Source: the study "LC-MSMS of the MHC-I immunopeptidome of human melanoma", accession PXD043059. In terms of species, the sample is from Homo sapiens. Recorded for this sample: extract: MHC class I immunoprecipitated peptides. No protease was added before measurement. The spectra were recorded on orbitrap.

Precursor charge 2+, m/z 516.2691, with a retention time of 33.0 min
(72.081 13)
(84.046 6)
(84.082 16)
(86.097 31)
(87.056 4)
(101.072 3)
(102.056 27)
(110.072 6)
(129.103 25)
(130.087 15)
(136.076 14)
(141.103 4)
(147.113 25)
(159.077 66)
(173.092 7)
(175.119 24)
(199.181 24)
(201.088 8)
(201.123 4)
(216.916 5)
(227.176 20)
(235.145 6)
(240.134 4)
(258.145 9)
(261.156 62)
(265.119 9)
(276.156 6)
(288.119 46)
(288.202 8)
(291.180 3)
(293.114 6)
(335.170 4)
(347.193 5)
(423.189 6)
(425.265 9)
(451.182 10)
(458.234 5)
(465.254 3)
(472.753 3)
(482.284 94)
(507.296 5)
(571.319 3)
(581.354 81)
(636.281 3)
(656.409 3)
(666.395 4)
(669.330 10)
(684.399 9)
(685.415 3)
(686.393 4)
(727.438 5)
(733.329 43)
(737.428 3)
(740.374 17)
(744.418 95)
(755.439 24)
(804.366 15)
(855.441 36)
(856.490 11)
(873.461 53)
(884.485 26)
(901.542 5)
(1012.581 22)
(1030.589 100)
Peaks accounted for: 72.08 imm(V) | 84.05 imm(E-H2O) | 86.10 imm(L/I) | 102.06 imm(E) | 110.07 imm(H) | 136.08 imm(Y) | 159.08 b2 | 173.09 int(AE-CO) | 175.12 y1 | 201.09 int(AE) | 265.12 int(EY-CO) | 288.12 b3 | 288.20 y2 | 291.18 y5^2 | 293.11 int(EY) | 423.19 a4 | 425.27 y3 | 451.18 b4 | 465.25 y4-NH3 | 472.75 y8^2 | 482.28 y4 | 581.35 y5 | 744.42 y6 | 855.44 y7-H2O | 873.46 y7
Peptide: SAEYVGHLR (very high)
Monoisotopic mass: 1030.5196 Da
Error: +3.9 ppm
Share of listed intensity explained: 54%
Cleavages seen: 8 of 8
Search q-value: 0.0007
Protein: Protein deacetylase HDAC6 (HDAC6, Q9UBN7)
Position in protein: 541-549
Stretches of unproven order: none